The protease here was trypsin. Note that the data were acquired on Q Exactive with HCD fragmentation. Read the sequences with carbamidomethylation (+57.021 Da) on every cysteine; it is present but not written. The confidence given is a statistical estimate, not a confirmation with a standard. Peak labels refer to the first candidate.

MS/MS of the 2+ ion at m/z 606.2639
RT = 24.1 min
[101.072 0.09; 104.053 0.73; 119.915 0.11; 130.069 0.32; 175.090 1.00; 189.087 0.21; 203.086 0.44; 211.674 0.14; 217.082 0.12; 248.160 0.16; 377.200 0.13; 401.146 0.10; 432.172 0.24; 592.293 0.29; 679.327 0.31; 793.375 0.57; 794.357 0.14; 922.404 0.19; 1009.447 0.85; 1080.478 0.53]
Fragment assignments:
101.072	immonium Q
104.053	immonium M
175.090	a2
189.087	internal SE-CO
203.086	b2
217.082	internal SE
248.160	y2
377.200	y3
401.146	b4-H2O
432.172	internal SSQE
592.293	y5
679.327	y6
793.375	y7
922.404	y8
1009.447	y9
1080.478	y10
Best match: MASENSSQETK
Probability: 99%
Formula: C46H78N14O22S
Mass error: -0.3 ppm
Matched intensity: 89%
Backbone bonds with an ion: 8 of 10
Measured neutral mass: 1210.513 Da
Peptide ends: one end was not made by the enzyme